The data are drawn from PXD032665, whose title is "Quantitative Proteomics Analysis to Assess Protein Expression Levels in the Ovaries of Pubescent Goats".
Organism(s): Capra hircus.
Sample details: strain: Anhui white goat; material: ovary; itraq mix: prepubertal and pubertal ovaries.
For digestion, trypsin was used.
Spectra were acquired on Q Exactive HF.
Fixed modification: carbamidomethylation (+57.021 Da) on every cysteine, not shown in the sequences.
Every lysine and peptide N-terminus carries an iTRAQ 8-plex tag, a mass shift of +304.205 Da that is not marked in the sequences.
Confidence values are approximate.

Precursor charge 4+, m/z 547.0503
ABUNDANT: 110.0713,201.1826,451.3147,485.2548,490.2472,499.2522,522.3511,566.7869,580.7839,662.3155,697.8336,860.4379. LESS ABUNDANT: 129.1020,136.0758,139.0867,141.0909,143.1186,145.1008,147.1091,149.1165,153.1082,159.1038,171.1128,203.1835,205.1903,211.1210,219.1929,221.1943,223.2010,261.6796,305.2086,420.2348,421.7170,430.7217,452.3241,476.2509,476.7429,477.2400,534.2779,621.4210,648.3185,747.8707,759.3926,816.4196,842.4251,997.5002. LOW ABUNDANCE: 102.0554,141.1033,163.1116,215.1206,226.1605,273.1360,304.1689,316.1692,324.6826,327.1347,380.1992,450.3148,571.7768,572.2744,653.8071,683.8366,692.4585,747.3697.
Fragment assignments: 451.3147 (y1) | 226.1605 (y1^2+) | 522.3511 (y2) | 261.6796 (y2^2+) | 621.4210 (y3) | 692.4585 (y4) | 420.2348 (b1) | 534.2779 (b2) | 759.3926 (b4) | 860.4379 (b5) | 997.5002 (b6) | 499.2522 (b6^2+) | 580.7839 (b7^2+) | 662.3155 (b8^2+) | 697.8336 (b9^2+) | 747.3697 (b10^2+) | 842.4251 (b5-H2O) | 490.2472 (b6-H2O^2+) | 571.7768 (b7-H2O^2+) | 572.2744 (b7-NH3^2+) | 653.8071 (b8-NH3^2+) | 143.1186 (int AV-CO) | 171.1128 (int AV) | 327.1347 (int YY) | 110.0713 (immonium H) | 136.0758 (immonium Y) | 747.8707 (b10^2+ iso1)
Suggested sequence: DNPQTHYYAVAVAK - high
Elemental formula: C85[13C]14H153N25[15N]2O28 | Share of listed intensity explained: 66% | Backbone bonds with an ion: 12 of 13 | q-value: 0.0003 | Neutral mass: 2184.172 Da | Order taken from the database: P3-Q4